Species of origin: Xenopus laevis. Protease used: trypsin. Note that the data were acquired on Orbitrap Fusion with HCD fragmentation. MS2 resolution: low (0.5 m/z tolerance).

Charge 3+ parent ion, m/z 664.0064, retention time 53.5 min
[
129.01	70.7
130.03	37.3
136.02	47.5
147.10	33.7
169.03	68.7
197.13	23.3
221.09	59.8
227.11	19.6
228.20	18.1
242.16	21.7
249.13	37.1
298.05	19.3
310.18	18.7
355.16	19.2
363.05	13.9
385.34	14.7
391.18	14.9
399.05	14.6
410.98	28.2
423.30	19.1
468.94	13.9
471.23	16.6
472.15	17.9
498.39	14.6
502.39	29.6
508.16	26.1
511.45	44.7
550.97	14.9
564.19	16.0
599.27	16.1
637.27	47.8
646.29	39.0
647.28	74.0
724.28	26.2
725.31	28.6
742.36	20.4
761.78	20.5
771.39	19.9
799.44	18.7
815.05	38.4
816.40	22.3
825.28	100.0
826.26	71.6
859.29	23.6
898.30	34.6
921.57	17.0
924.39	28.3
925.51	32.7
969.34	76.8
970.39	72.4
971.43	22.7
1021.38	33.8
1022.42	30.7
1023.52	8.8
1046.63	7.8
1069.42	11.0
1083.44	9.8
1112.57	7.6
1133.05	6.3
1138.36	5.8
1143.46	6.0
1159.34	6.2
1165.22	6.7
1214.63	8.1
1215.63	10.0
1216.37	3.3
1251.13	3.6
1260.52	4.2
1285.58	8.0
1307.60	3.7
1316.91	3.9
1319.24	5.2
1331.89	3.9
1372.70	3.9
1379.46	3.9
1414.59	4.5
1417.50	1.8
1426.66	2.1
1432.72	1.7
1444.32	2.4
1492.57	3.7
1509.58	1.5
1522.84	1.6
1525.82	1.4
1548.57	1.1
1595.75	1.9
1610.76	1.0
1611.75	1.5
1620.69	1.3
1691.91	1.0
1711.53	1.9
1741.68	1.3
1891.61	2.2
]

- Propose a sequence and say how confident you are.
  #1 LWAHVYAGAPVTSPEYTK [very strong]

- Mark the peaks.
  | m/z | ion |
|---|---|
| 147.10 | y1 |
| 410.98 | y3 |
| 637.27 | y5 |
| 724.28 | y6 |
| 363.05 | y6(2+) |
| 825.28 | y7 |
| 924.39 | y8 |
| 1021.38 | y9 |
| 511.45 | y9(2+) |
| 564.19 | y16(3+) |
| 508.16 | b4 |
| 898.30 | b8 |
| 969.34 | b9 |
| 129.01 | y1-H2O |
| 502.39 | y9-H2O(2+) |
| 742.36 | y14(2+) or a6 |
| 136.02 | imm Y |

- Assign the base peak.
  Ion y7 is the peak at m/z 825.28: the last 7 residues (TSPEYTK), charge 1+.

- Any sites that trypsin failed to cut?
  No missed sites.